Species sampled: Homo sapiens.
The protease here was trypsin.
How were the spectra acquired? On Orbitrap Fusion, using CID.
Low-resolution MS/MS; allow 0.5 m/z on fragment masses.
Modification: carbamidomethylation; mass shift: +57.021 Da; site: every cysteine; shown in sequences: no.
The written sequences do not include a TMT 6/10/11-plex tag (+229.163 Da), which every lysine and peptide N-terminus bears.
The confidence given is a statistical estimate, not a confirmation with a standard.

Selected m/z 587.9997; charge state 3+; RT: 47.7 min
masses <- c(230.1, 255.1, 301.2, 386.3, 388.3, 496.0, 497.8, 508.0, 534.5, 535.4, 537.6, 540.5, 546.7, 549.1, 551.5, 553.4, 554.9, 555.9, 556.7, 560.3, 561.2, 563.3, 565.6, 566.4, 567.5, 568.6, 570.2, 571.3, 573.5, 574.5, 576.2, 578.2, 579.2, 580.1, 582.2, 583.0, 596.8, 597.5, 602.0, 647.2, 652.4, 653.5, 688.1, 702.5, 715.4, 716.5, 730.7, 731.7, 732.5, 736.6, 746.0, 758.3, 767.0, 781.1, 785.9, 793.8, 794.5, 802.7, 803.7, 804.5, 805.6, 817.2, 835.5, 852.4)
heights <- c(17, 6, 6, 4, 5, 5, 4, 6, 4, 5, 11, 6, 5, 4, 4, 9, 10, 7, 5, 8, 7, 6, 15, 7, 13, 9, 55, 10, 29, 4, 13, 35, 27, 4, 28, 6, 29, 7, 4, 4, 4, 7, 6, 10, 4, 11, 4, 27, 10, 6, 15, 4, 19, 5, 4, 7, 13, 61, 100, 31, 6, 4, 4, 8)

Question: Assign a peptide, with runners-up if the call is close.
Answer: ASATSTSKPNSPR
Confidence: high, 99%

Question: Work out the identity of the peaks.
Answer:
ion	m/z
b1	301.2
b2	388.3
y7^2	508.0
b4	560.3
y5	570.2
y5 isotope	571.3
p-H2O^3	582.2
b8^2	596.8
y9^2	602.0
b5	647.2
y10^2	652.4
y11^2	688.1
b10^2	702.5
y12^2	731.7
b11^2	746.0
b12^2	794.5
b7	835.5

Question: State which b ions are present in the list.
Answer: b1, b2, b4, b5, b7, b8, b10, b11 and b12.

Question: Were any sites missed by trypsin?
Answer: Missed sites: 0.